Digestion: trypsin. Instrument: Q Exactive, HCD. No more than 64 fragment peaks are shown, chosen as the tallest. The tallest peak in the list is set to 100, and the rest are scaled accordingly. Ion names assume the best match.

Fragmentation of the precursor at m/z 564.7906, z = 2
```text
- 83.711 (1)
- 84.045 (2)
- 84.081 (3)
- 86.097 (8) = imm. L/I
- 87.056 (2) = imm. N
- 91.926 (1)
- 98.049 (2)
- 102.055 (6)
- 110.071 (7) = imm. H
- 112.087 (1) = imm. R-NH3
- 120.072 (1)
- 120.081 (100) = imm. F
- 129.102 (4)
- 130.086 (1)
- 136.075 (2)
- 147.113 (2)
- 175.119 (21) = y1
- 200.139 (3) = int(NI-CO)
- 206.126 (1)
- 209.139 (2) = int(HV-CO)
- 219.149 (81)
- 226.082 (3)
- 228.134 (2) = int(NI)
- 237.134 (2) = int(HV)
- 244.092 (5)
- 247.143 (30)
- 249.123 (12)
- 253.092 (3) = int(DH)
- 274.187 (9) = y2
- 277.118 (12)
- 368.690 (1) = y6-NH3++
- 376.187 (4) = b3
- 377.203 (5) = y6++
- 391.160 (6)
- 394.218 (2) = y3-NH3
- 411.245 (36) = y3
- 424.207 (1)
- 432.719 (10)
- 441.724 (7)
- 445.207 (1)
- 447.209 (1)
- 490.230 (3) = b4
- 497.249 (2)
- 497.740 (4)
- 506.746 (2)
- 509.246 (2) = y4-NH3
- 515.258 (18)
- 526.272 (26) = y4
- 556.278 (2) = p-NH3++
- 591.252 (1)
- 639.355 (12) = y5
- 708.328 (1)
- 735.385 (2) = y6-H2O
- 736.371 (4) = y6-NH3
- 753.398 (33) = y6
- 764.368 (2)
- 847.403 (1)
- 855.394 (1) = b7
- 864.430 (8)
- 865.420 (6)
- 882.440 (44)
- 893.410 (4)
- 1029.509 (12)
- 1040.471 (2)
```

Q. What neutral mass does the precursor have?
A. Multiplying (m/z − 1.00728) by 2 gives a neutral mass of 1127.567 Da.

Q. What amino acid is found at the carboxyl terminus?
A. Arginine (R)

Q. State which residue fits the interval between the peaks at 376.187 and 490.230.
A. The gap comes to 114.043. The residue that fits is asparagine (N), residue mass 114.043.

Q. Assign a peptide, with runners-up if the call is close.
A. IFDNIDHVR [0.99]

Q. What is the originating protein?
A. Cysteine desulfurase IscS (iscS, A0A1H2SK07, Tepidimicrobium xylanilyticum), residues 276 to 284.